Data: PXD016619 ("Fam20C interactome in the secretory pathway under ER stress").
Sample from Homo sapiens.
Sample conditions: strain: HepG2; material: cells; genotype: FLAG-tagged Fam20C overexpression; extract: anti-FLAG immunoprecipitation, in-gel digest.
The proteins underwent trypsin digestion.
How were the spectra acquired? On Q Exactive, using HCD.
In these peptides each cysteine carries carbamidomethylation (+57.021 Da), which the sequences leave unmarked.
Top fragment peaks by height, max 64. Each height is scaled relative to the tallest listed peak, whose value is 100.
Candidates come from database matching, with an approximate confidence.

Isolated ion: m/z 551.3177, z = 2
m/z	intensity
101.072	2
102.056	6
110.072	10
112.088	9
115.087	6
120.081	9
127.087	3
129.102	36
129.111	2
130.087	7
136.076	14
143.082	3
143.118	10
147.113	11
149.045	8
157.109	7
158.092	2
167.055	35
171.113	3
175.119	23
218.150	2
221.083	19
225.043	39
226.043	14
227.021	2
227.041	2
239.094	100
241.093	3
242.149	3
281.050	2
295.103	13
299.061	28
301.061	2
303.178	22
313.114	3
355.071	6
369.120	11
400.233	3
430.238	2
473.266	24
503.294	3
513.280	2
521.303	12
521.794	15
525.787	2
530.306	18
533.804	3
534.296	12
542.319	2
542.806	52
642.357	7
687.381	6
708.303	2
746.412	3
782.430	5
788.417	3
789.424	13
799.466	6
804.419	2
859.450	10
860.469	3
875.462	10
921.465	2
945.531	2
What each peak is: 542.806 precursor-NH3++; 473.266 y7++; 175.119 y1; 303.178 y2; 789.424 y6; 112.088 immonium R-NH3; 120.081 immonium F; 642.357 y5; 157.109 y1-H2O; 102.056 immonium E; 799.466 b6; 782.430 b6-NH3; 400.233 b6++; 101.072 immonium Q; 129.111 a1; 158.092 y1-NH3; 945.531 y7
Sequence: RRFPLEQR, 95%
Modified residues: none
Share of listed intensity explained: 28%
Backbone bonds with an ion: 5 of 7
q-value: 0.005
Source protein: Mitochondrial disaggregase (CLPB, Q9H078)
Position in protein: 335-342
Neutral mass: 1100.621 Da
Order not shown by the fragments: P4-E6